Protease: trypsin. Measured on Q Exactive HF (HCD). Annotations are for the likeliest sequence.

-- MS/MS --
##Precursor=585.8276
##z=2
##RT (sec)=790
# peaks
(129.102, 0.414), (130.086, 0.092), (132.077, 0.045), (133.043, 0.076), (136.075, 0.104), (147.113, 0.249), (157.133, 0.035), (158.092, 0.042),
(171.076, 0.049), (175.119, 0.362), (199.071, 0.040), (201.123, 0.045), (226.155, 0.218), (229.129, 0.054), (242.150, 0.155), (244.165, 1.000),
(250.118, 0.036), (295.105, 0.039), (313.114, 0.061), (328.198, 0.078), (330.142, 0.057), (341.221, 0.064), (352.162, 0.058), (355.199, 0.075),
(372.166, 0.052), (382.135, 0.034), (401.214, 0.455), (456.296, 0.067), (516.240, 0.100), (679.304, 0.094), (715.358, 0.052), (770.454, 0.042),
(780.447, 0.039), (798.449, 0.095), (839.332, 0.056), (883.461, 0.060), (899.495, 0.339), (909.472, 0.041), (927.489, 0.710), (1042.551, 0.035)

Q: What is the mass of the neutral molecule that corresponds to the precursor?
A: The m/z less the proton mass (1.00728), all multiplied by 2, is 1169.641 Da.

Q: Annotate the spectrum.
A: 147.113 = y1+, 244.165 = y2+, 715.358 = y7+, 201.123 = b2+, 456.296 = b4+, 798.449 = b8+, 927.489 = b9+, 129.102 = y1-H2O+, 130.086 = y1-NH3+, 226.155 = y2-H2O+, 355.199 = y3-H2O+, 909.472 = b9-H2O+, 770.454 = a8+, 899.495 = a9+

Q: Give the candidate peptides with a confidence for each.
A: ISVRPSGTEPK (confidence 99%)

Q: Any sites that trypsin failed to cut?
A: Zero missed sites.

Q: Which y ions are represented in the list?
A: y1, y2 and y7.